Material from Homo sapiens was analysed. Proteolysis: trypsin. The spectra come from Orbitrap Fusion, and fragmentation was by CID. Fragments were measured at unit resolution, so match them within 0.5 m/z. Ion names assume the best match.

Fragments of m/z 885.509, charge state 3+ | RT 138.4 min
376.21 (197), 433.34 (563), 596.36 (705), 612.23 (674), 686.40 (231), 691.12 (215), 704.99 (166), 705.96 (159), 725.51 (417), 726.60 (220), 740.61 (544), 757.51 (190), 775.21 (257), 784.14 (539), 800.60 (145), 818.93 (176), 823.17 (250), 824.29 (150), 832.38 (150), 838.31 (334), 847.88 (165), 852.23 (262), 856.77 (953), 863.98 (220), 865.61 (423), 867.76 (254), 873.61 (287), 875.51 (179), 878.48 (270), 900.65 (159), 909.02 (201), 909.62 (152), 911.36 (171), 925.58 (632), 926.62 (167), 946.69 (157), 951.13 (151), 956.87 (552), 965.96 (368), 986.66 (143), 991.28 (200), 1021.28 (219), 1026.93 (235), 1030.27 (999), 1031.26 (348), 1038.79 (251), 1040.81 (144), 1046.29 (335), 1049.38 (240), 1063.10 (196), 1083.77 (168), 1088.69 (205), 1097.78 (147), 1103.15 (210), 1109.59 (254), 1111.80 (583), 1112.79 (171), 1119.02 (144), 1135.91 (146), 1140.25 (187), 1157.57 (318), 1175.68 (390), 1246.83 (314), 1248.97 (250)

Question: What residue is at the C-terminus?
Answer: Lysine [K].

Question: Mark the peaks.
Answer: 376.21: y1, 433.34: y2, 596.36: y3, 612.23: b8++, 704.99: b9++, 725.51: y4, 726.60: y4 M+1, 740.61: b10++, 757.51: b3, 775.21: b11-H2O++, 784.14: b11++, 838.31: y5, 856.77: b12-H2O++, 865.61: b12++, 909.02: b13++, 925.58: y6, 926.62: y6 M+1, 965.96: b14++, 1021.28: b15-H2O++, 1030.27: b15++, 1088.69: y7, 1109.59: b7, 1111.80: b16++, 1140.25: b17++, 1175.68: y8, 1246.83: y9

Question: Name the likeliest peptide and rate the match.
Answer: (tmt)-GK(tmt)LPGPTLWASYSLEYGK(tmt)
ID confidence: 99%
Other contenders: none

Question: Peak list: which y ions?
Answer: y1, y2, y3, y4, y5, y6, y7, y8 and y9.

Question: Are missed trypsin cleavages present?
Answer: It contains 1, located after K2.